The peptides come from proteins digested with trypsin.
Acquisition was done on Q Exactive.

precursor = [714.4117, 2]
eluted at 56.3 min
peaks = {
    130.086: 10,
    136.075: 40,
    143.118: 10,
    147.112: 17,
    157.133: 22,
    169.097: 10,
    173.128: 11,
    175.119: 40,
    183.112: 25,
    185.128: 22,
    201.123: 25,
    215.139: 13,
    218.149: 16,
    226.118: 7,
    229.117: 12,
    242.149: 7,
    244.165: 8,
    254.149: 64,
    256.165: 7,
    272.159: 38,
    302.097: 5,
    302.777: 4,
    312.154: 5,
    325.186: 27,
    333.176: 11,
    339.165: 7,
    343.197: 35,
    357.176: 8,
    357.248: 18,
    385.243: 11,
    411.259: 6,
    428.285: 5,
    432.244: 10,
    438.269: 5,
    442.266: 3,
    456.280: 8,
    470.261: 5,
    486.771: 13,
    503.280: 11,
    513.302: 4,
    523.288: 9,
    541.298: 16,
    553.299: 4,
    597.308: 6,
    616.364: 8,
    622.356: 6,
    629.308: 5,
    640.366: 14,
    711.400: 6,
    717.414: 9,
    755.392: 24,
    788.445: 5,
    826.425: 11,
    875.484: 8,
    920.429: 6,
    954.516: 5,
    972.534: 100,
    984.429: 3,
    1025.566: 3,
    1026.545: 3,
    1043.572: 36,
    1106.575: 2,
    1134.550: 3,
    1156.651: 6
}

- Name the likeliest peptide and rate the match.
  * LSAIAPSATLAVDAK: 99%

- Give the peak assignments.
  {"y1 +K": 147.112, "y2 +A": 218.149, "y3 +D": 333.176, "y4 +V": 432.244, "y5 +A": 503.280, "y6 +L": 616.364, "y7 +T": 717.414, "y8 +A": 788.445, "y9 +S": 875.484, "y10 +P": 972.534, "y10++": 486.771, "y11 +A": 1043.572, "y12 +I": 1156.651, "b2 +LS": 201.123, "b3 +A": 272.159, "b4 +I": 385.243, "b5 +A": 456.280, "b7 +PS": 640.366, "b8 +A": 711.400, "y1-NH3": 130.086, "y10-H2O": 954.516, "y11-H2O": 1025.566, "y11-NH3": 1026.545, "b2-H2O": 183.112, "b3-H2O": 254.149, "b5-H2O": 438.269, "b7-H2O": 622.356, "a2": 173.128, "a3": 244.165, "a4": 357.248, "a5": 428.285, "int(AI-CO)": 157.133, "int(AP)": 169.097, "int(AI)": 185.128, "int(TL)": 215.139, "int(AIA)": 256.165, "int(SAIA)": 343.197, "int(PSAT)": 357.176, "int(PSATL)": 470.261, "int(PSATLA)": 541.298}

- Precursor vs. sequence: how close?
  Calculated m/z: 714.4088; error: +4.0 ppm.

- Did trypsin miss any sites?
  Missed sites: 0.

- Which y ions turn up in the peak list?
  y1, y2, y3, y4, y5, y6, y7, y8, y9, y10, y11 and y12.